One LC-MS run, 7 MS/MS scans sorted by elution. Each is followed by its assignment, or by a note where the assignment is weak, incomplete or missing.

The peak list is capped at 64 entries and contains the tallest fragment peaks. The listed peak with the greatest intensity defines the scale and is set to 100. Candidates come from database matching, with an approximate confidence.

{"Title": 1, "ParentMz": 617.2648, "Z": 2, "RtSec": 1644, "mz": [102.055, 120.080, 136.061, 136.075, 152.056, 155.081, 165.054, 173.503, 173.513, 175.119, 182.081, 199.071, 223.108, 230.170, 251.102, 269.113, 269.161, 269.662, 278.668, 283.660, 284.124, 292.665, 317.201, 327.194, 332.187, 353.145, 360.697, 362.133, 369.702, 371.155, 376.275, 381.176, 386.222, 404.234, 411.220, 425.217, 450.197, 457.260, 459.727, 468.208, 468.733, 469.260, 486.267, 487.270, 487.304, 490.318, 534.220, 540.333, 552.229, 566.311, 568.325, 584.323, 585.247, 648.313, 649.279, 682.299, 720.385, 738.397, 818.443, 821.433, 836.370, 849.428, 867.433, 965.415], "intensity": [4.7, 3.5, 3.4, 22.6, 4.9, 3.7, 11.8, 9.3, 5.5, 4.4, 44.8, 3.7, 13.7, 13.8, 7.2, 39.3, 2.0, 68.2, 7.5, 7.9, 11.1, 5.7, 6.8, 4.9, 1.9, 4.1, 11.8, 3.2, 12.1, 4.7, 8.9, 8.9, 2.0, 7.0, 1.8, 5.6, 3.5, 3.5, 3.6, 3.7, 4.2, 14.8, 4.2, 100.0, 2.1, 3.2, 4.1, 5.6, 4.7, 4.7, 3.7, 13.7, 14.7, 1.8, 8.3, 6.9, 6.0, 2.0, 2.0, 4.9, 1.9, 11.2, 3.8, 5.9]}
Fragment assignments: 182.081 is y1 +Y, 269.113 is y2 +S, 552.229 is y5 +PGE, 649.279 is y6 +P, 317.201 is b1 +[TMT6plex]-S, 404.234 is b2 +S, 585.247 is b3 +T[Phospho], 682.299 is b4 +P, 836.370 is b6 +PG, 965.415 is b7 +E, 251.102 is y2-H2O, 534.220 is y5-H2O, 386.222 is b2-H2O, 487.270 is b3-H3PO4, 584.323 is b4-H3PO4, 738.397 is b6-H3PO4, 867.433 is b7-H3PO4, 155.081 is int PG, 284.124 is int PGE, 371.155 is int PGES, 381.176 is int PPGE, 468.208 is int PPGES, 102.055 is Imm-E, 136.075 is Imm-Y, 230.170 is whole tag
Peptide: [TMT6plex]-SST[Phospho]PPGESY - very likely
Elemental formula: C47[13C]4H78N10[15N]O22P; Bonds covered: 7 of 8; Measured neutral mass: 1232.515 Da; Stretches of unproven order: P5-G6

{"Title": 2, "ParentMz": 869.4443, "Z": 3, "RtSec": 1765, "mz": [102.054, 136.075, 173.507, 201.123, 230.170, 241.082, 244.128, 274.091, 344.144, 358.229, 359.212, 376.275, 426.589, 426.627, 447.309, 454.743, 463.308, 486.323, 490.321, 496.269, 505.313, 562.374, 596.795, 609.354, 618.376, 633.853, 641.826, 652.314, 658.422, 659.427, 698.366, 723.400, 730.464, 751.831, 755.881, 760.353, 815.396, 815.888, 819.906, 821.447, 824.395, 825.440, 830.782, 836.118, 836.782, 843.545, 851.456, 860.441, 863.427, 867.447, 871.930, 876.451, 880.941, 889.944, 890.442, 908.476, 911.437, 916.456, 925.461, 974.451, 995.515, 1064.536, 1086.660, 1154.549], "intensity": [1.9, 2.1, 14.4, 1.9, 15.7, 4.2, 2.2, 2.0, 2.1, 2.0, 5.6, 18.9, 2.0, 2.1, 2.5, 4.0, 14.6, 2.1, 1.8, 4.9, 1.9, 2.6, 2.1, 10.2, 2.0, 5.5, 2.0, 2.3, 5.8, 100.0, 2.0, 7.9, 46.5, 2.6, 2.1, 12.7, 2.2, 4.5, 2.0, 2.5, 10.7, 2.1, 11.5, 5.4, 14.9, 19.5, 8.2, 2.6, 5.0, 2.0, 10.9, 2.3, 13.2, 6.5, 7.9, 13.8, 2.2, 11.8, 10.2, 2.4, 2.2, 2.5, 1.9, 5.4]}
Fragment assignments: 376.275 is y1 +K[TMT6plex], 463.308 is y2 +S, 562.374 is y3 +V, 659.427 is y4 +P, 821.447 is b6, 908.476 is b7 +S, 454.743 is b7^2+, 890.442 is b12^2+, 863.427 is prec-NH3^3+, 136.075 is Imm-Y, 230.170 is whole tag
Peptide: [TMT6plex]-SSSSRSSSPY[Phospho]SK[TMT6plex]S[Phospho]PVSK[TMT6plex] picked at isotope +1 - long shot; else [TMT6plex]-SSSSRSSS[Phospho]PYSK[TMT6plex]S[Phospho]PVSK[TMT6plex] picked at isotope +1 - long shot; else [TMT6plex]-SSSSRSSSPYS[Phospho]K[TMT6plex]S[Phospho]PVSK[TMT6plex] picked at isotope +1 - long shot
Same sequence; the site is what is uncertain.
Measured neutral mass: 2605.311 Da (M+1 peak)

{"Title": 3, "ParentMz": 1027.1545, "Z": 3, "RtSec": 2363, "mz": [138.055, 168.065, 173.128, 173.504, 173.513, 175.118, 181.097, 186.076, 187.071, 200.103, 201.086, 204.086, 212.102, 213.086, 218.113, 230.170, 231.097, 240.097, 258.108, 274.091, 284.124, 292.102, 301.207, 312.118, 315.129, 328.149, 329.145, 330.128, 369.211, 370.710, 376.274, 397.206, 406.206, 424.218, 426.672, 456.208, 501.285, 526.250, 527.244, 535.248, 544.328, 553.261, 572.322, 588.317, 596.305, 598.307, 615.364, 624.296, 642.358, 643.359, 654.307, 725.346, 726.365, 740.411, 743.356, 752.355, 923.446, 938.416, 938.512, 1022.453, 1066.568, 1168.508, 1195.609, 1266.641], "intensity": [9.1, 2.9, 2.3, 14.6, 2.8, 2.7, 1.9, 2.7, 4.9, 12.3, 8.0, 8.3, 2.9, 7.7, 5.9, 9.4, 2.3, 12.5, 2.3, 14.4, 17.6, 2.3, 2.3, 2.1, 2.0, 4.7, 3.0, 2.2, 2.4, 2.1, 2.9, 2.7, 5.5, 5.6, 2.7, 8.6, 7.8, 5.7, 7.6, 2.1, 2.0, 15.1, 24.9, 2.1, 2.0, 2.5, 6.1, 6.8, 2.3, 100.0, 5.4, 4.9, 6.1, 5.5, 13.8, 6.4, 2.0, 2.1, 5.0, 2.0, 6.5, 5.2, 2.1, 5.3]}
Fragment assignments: 218.113 is y2 +QA, 743.356 is y7, 301.207 is b1 +[TMT6plex]-A, 501.285 is b3 +AE, 572.322 is b4 +A, 643.359 is b5 +A, 740.411 is b6 +P, 938.512 is b8 +PT, 1066.568 is b9 +Q, 1195.609 is b10 +E, 1266.641 is b11 +A, 200.103 is y2-H2O, 201.086 is y2-NH3, 329.145 is y3-H2O, 330.128 is y3-NH3, 725.346 is y7-H2O, 544.328 is a4, 615.364 is a5, 187.071 is int GE, 213.086 is int PD, 231.097 is int ET, 240.097 is int QE-H2O, 258.108 is int QE, 284.124 is int APD, 315.129 is int QGE, 328.149 is int TEP, 397.206 is int PDAL, 424.218 is int PPTQ, 456.208 is int PTQE, 526.250 is int PDALE, 527.244 is int PTQEA, 553.261 is int PPTQE, 624.296 is int PPTQEA, 654.307 is int PDALEQ, 230.170 is whole tag
Peptide: [TMT6plex]-AAEAAPPTQEAQGETEPTEQAPDALEQA - very likely
Elemental formula: C126[13C]4H204N33[15N]O52; Bonds covered: 11 of 27; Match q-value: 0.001; Measured neutral mass: 3078.442 Da; Stretches of unproven order: A2-E3, P7-T8, Q12-A21, P22-E26, Q27-A28

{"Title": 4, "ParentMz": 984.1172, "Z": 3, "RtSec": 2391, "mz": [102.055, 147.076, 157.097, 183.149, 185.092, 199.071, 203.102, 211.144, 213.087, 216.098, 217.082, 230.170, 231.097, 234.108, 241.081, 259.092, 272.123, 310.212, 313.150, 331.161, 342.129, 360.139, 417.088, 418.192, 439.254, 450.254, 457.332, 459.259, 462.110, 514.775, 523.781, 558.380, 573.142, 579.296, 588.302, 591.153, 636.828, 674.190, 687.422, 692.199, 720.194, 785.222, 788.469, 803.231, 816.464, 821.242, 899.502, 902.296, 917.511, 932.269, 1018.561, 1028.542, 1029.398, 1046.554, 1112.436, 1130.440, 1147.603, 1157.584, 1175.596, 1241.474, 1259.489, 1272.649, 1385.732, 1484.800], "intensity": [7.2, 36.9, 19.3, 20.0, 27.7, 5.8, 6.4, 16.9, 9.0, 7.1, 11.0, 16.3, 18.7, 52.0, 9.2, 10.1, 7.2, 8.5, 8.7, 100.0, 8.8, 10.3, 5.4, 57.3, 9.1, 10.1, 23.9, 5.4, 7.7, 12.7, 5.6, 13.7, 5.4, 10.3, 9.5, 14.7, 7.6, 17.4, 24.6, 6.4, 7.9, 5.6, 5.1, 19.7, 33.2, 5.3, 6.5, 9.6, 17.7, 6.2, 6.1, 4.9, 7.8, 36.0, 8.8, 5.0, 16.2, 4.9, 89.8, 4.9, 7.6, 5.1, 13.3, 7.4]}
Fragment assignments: 1385.732 is b13, 1484.800 is b14 +V, 102.055 is Imm-E, 230.170 is whole tag
Peptide: [TMT6plex]-GGGGSALVRGSPC[Carbamidomethyl]VESC[Carbamidomethyl]WAPAPGS[Phospho]PAR picked at isotope +1 - long shot; else [TMT6plex]-DNNGGC[Carbamidomethyl]EQVC[Carbamidomethyl]VLSHRTDNDGLGFR picked at isotope +1 - long shot; else [TMT6plex]-GGGGSALVRGSPC[Carbamidomethyl]VES[Phospho]C[Carbamidomethyl]WAPAPGSPAR picked at isotope +1 - long shot
Measured neutral mass: 2949.330 Da (M+1 peak)

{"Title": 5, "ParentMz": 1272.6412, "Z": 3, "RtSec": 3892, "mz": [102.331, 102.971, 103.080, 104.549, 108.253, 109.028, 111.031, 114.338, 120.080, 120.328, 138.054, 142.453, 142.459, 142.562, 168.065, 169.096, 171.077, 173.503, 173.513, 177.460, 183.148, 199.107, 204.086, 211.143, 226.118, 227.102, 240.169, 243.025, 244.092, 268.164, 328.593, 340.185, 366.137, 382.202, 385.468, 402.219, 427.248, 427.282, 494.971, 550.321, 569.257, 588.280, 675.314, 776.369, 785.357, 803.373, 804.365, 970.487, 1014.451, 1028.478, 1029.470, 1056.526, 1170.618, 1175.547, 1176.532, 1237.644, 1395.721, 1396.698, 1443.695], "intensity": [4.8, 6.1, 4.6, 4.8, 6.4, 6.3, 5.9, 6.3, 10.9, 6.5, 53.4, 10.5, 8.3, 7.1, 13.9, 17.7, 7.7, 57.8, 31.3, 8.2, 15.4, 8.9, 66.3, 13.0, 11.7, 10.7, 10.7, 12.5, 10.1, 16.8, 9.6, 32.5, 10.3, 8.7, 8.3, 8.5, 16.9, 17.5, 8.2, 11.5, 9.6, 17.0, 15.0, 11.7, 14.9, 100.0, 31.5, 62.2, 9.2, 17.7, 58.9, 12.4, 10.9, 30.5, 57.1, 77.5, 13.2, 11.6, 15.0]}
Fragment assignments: 970.487 is y8, 1237.644 is y11 +PGL, 1395.721 is y13 +GT, 402.219 is b2 +[TMT6plex]-GD, 588.280 is b4 +GE, 675.314 is b5 +S, 803.373 is b6 +Q, 1029.470 is b8 +PQ[Deamidated], 1176.532 is b9 +F, 1443.695 is b12 +PAV, 785.357 is b6-H2O, 268.164 is int PAV, 340.185 is int PLE, 550.321 is int PLEPL, 120.080 is Imm-F
Peptide: [TMT6plex]-GDGESQPQ[Deamidated]FPAVPLEPLPTTEGTPGLPLQQAEER - very likely
Elemental formula: C165[13C]4H264N41[15N]O58; Bonds covered: 10 of 33; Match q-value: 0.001; Measured neutral mass: 3814.902 Da; Stretches of unproven order: G1-D2, G3-E4, P7-Q8, P10-V12, P13-E21, G22-T23, P24-L26, P27-R34

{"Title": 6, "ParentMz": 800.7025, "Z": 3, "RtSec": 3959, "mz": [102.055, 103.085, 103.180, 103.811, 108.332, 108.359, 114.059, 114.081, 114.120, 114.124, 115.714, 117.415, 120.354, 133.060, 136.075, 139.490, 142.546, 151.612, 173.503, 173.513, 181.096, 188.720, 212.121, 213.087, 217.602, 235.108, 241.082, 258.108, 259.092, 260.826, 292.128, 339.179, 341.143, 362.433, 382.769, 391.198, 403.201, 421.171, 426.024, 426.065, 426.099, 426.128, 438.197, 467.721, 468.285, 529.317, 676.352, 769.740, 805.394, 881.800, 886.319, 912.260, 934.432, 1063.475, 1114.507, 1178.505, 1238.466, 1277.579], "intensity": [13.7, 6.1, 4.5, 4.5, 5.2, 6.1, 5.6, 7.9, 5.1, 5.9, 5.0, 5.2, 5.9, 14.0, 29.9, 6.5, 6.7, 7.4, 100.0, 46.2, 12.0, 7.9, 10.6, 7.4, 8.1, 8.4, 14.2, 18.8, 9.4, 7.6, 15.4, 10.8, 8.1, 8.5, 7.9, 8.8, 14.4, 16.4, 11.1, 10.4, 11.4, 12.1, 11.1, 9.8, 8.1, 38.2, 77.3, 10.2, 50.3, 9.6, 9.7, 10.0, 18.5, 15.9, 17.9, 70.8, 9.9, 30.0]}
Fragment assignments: 133.060 is y2 +GG, 529.317 is b3 +[TMT6plex]-ELG, 676.352 is b4 +M[Oxidation], 805.394 is b5 +E, 934.432 is b6 +E, 1063.475 is b7 +E, 1178.505 is b8 +D, 1277.579 is b9 +V, 1114.507 is b8-CH4SO, 391.198 is int VYQ, 421.171 is int YQE, 102.055 is Imm-E, 136.075 is Imm-Y
Peptide: [TMT6plex]-ELGM[Oxidation]EEEDVIEVYQEQTGG - very likely
Elemental formula: C98[13C]4H159N22[15N]O41S; Bonds covered: 8 of 18; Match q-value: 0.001; Measured neutral mass: 2399.086 Da; Stretches of unproven order: E1-G3, I10-T17

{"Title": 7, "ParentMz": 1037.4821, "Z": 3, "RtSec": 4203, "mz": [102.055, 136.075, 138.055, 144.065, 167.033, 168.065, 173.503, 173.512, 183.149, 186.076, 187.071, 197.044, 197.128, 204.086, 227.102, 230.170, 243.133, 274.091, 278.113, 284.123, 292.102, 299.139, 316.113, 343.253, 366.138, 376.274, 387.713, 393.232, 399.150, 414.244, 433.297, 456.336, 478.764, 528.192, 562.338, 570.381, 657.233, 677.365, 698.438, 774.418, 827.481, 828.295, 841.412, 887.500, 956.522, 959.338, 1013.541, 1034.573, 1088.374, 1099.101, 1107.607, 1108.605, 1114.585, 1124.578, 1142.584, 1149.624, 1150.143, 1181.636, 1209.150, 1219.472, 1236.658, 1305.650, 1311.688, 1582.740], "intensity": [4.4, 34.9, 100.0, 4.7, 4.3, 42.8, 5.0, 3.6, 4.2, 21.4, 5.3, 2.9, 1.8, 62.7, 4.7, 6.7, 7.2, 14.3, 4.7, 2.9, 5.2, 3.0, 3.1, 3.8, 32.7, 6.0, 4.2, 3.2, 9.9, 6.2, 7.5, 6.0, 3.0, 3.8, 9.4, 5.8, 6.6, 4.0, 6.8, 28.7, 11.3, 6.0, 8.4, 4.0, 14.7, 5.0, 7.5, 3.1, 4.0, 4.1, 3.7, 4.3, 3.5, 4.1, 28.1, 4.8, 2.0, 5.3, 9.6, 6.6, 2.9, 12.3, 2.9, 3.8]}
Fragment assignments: 1219.472 is y11, 343.253 is b1 +[TMT6plex]-L, 456.336 is b2 +L, 570.381 is b3 +N, 698.438 is b4 +Q, 827.481 is b5 +E, 956.522 is b6 +E, 1013.541 is b7 +G, 1142.584 is b8 +E, 1305.650 is b9 +Y, 1582.740 is b11 +YN, 243.133 is y2-H2O, 1124.578 is b8-H2O, 1114.585 is a8, 284.123 is int PEG, 316.113 is int EEG, 399.150 is int PEGD, 528.192 is int PEGDE, 657.233 is int PEGDEE, 102.055 is Imm-E, 136.075 is Imm-Y, 230.170 is whole tag
Peptide: [TMT6plex]-LLNQEEGEYYNVPIPEGDEEGNMEL - very likely
Elemental formula: C132[13C]4H205N30[15N]O50S; Bonds covered: 11 of 24; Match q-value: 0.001; Measured neutral mass: 3109.424 Da; Stretches of unproven order: Y10-N11, V12-I14, P15-L25

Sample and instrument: Sample from Homo sapiens. Experimental condition: material: pituitary tumour tissue; clinical group: non-functioning pituitary tumour; extract: TiO2 phosphopeptide enrichment; tmt channels: non-invasive/non-recurrent (126), invasive (127, 129), recurrent (130); fraction: bRPLC fraction 12. Proteins were cut into peptides with trypsin. Spectra from LTQ Orbitrap, fragmentation method HCD.